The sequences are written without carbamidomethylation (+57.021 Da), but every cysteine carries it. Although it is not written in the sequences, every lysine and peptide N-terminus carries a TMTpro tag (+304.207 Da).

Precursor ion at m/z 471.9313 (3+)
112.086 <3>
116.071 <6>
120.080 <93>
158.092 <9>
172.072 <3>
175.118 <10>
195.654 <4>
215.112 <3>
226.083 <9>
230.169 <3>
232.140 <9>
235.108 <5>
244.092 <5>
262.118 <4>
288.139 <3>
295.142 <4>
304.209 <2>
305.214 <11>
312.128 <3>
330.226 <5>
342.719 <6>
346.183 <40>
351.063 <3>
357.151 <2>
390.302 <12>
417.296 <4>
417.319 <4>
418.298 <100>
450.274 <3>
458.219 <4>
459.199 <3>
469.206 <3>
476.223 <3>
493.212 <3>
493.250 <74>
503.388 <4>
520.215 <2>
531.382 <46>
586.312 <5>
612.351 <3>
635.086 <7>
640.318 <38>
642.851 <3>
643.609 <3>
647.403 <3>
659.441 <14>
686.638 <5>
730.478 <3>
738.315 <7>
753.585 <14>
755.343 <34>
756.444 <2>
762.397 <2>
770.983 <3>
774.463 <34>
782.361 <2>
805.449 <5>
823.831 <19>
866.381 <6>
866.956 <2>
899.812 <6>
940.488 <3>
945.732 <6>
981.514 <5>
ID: LLQDFFNGR
Match confidence: 99%
Mods: only the fixed ones; Calculated mass: 1412.7737 Da; Precursor mass error: -1.1 ppm; Bonds covered: 8 of 8; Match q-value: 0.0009; Protein match: Heat shock 70 kDa protein 1A (HSPA1A, P0DMV8); Taxon: Homo sapiens; Precursor neutral mass: 1412.772 Da; Order not fixed by the main ion series: none
What each peak is:
m/z 112.086: R-NH3 immonium
m/z 120.080: F immonium
m/z 158.092: y1-NH3+
m/z 172.072: internal NG
m/z 175.118: y1+
m/z 215.112: y2-NH3+
m/z 232.140: y2+
m/z 244.092: internal QD
m/z 262.118: internal FN
m/z 295.142: y7+++
m/z 305.214: whole tag
m/z 346.183: y3+
m/z 390.302: a1+
m/z 418.298: b1+
m/z 476.223: y4-NH3+
m/z 493.250: y4+
m/z 503.388: a2+
m/z 531.382: b2+
m/z 640.318: y5+
m/z 659.441: b3+
m/z 738.315: y6-NH3+
m/z 755.343: y6+
m/z 774.463: b4+
m/z 866.381: y7-NH3+

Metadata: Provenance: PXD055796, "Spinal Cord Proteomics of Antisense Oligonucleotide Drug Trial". The sample is from Homo sapiens. Recorded for this sample: run type: fraction series; material: spinal cord tissue; extract: high-pH reversed-phase peptide fraction; fraction: 23. The peptides result from digestion with trypsin. How were the spectra acquired? On Orbitrap Astral, using HCD.